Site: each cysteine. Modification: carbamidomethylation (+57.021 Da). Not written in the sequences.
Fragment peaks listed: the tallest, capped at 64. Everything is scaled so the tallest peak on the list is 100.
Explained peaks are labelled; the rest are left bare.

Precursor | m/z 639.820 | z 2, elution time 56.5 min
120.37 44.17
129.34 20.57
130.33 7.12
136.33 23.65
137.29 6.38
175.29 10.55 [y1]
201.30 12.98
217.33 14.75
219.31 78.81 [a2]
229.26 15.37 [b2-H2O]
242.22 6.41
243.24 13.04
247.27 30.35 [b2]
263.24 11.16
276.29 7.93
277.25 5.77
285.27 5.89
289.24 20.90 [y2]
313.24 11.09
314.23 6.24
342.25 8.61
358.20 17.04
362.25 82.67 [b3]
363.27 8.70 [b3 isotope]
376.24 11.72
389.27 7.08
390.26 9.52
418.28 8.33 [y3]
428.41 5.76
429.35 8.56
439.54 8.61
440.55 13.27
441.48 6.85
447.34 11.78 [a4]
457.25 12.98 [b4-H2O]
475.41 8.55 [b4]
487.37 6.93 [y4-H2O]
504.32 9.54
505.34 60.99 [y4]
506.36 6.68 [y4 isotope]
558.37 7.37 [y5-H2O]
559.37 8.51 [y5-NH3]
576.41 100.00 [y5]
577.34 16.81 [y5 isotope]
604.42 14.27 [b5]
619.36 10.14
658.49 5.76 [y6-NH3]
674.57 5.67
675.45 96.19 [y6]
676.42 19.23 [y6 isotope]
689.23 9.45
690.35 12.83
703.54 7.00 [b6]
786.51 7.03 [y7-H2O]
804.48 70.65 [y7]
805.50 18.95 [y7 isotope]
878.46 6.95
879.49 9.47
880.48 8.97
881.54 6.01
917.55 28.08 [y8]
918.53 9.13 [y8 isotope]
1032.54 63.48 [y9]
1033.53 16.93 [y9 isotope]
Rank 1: VFDLEVASENR 99%
Chemical formula: C55H87N15O20 | Explained intensity: 70% | From protein: Phosphoribosylformylglycinamidine synthase subunit PurS (purS, A0AAX3WGC4) | Position in protein: 41-51 | Neutral mass: 1277.625 Da | Residues whose order the peaks leave open: V1-F2

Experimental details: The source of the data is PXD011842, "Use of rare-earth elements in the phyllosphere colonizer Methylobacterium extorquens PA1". Sample species: Methylorubrum extorquens PA1. Sample conditions: strain: PA1; material: bacterial cells. Enzyme used for proteolysis: trypsin. The instrument was Orbitrap Fusion, and the fragmentation method was HCD. Fragment m/z values are accurate only to about 0.5.